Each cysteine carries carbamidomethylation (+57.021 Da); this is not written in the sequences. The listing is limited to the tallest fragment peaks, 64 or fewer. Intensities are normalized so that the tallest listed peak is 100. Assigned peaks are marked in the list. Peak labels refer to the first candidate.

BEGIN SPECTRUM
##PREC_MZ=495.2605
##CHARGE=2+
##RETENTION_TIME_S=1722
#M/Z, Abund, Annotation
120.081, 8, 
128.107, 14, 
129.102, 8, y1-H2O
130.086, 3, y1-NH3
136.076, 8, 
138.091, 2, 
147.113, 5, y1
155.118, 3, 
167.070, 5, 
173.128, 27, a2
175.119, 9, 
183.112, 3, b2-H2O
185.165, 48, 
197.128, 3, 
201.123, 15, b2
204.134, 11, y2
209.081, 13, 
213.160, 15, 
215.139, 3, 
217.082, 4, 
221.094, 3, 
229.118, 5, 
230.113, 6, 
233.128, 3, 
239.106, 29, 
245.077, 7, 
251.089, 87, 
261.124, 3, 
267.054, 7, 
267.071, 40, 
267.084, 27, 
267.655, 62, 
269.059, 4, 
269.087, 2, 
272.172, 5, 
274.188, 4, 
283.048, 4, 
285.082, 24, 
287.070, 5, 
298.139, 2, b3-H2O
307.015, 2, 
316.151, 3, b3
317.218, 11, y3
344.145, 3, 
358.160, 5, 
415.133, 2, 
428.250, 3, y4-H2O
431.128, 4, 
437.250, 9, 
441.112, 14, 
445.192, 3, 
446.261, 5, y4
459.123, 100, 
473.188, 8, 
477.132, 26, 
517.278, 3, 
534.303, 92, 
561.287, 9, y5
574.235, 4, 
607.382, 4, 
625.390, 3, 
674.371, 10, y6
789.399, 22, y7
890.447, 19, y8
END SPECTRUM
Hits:
* VTDIDELGK, 0.99
Modified residues: none | Monoisotopic mass: 988.5077 Da | Share of listed intensity explained: 17% | Cleavages seen: 8 of 8 | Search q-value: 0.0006 | Order not fixed by the main ion series: none

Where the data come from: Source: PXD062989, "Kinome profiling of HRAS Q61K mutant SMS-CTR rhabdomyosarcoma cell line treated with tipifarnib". Sample source (organism): Homo sapiens. Sample details: strain: SMS-CTR; material: rhabdomyosarcoma cell line; genotype: HRAS Q61K mutant; extract: multiplexed kinase inhibitor bead enrichment. Proteins were cut into peptides with trypsin. The mass spectrometer used was Q Exactive HF, with HCD as the fragmentation method.